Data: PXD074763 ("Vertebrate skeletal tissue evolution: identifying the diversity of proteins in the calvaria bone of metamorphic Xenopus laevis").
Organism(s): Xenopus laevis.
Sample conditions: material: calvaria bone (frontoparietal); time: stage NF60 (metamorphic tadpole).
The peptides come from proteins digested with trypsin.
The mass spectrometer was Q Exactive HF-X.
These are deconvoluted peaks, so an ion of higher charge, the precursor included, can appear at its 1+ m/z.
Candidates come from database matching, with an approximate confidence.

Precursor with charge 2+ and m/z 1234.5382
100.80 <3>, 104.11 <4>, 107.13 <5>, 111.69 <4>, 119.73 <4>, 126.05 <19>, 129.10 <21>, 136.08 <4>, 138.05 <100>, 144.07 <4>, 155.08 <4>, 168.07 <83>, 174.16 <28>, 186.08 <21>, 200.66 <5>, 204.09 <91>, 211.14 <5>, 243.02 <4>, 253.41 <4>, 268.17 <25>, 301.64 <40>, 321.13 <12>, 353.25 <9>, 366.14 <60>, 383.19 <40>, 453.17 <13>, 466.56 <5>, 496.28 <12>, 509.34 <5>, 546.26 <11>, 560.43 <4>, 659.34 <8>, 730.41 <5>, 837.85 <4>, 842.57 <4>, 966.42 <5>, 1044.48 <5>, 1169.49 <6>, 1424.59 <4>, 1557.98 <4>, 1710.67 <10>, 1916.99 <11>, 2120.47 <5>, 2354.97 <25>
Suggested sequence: LPGIDYVNGDLQC(cam)HSFDSSNTE [0.90]
Mods: carbamidomethylation on C13
Elemental formula: C104H154N28O40S
Mass error: +0.8 ppm
Explained intensity: 13%
Peak identities: 136.08 = imm Y, 211.14 = b_2, 268.17 = b_3, 496.28 = b_5, 659.34 = b_6, 966.42 = b_17(2+), 1169.49 = y_21-NH3(2+), 1710.67 = y_15, 2354.97 = y_21